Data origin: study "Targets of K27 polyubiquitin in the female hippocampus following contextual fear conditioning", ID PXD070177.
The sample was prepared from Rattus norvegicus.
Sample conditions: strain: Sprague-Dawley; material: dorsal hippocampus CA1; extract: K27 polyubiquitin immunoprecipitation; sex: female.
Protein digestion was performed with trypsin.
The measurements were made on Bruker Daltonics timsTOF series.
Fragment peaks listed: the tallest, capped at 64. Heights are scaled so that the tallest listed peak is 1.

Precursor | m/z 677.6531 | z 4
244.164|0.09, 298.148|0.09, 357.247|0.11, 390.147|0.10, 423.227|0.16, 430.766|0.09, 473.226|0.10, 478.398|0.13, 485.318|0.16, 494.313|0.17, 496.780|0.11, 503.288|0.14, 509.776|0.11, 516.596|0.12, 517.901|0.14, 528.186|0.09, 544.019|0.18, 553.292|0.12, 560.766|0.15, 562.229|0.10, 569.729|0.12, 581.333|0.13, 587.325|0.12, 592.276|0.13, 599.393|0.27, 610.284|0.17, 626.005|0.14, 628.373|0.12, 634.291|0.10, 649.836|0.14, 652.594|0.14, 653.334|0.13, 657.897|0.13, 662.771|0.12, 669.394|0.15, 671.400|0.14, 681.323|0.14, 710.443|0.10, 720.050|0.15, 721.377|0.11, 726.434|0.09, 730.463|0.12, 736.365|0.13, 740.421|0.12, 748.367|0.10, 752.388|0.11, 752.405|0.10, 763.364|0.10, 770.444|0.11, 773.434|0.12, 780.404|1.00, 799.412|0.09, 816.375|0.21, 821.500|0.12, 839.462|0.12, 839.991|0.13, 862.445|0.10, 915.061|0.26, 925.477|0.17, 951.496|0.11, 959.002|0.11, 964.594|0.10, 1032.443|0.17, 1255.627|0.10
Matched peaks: 244.164 is y2; 357.247 is y3; 494.313 is y8 2+; 915.061 is y16 2+; 964.594 is y17 2+; 610.284 is b6; 681.323 is b7; 780.404 is b8; 496.780 is b10 2+; 485.318 is y8-H2O 2+; 592.276 is b6-H2O; 763.364 is b8-NH3; 862.445 is b9-NH3; 653.334 is a7
Plausible peptides:
1) LSHANSAVVLSAVKVLMKFLELLPK (probable)
PTMs: none
Formula: C126H215N31O32S
Calculated monoisotopic mass: 2706.5870 Da
Matched intensity: 30%
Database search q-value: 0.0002
Protein's organism: Rattus norvegicus